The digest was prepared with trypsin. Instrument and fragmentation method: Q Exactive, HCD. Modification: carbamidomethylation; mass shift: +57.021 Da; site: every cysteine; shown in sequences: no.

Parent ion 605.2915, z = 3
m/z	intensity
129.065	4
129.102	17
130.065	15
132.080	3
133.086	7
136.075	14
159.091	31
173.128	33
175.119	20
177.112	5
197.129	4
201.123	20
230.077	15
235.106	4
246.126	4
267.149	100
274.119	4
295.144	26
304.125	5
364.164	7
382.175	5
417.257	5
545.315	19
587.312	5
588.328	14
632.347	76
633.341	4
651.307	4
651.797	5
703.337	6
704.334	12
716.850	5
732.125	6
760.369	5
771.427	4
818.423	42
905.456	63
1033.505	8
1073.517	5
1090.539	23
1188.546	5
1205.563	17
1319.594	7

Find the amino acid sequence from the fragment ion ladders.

Since the precursor at m/z 605.2915 has charge 3+, its neutral mass is 1812.853 Da.

The y series goes from the C-terminus, and its starting value is water plus a proton (19.018):
y1 175.119: +156.101 = R
y? 417.257: +242.138 = a gap that fits E + L/I, or K + N (order open)
y? 545.315: +128.058 = Q
y? 632.347: +87.032 = S
y? 818.423: +186.076 = W
y? 905.456: +87.033 = S
y? 1090.539: +185.083 = a gap that fits A + N, or G + Q (order open)
y? 1205.563: +115.024 = D
What is left from the last y ion to MH+: 608.30 = a gap, left open

b ladder as read from the N-terminus, with a proton (1.007) as the base:
b2 295.144: +294.137 = possibly F + F
b3 382.175: +87.031 = S

Joining the ladders at b 382.175 and y 1205.563: 227.13 = a gap that fits A + R, or L/I + N, or Q + V (order open)

Partial sequence: (294.137 Da)S(227.13 Da)D(185.083 Da)SWSQ(242.138 Da)R.

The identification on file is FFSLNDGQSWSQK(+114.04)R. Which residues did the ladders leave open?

FF accounts for the 294.137 gap (calc. 294.137).
LN accounts for the 227.13 gap (calc. 227.127).
GQ accounts for the 185.083 gap (calc. 185.080).
K(+114.04) accounts for the 242.138 gap (calc. 242.138).
Peptide mass: 1812.854 Da (calculated).

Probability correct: 99%
Matched peaks: 159.091 [immonium W] | 173.128 [SL-CO internal] | 175.119 [y1] | 201.123 [SL internal] | 230.077 [ND internal] | 235.106 [FS internal] | 246.126 [SW-CO internal] | 267.149 [a2] | 274.119 [SW internal] | 295.144 [b2] | 364.164 [b3-H2O] | 382.175 [b3] | 417.257 [y2] | 545.315 [y3] | 632.347 [y4] | 651.307 [y10-H2O++] | 651.797 [y10-NH3++] | 716.850 [y11++] | 760.369 [y12++] | 818.423 [y5] | 905.456 [y6] | 1073.517 [y8-NH3] | 1090.539 [y8] | 1188.546 [y9-NH3] | 1205.563 [y9]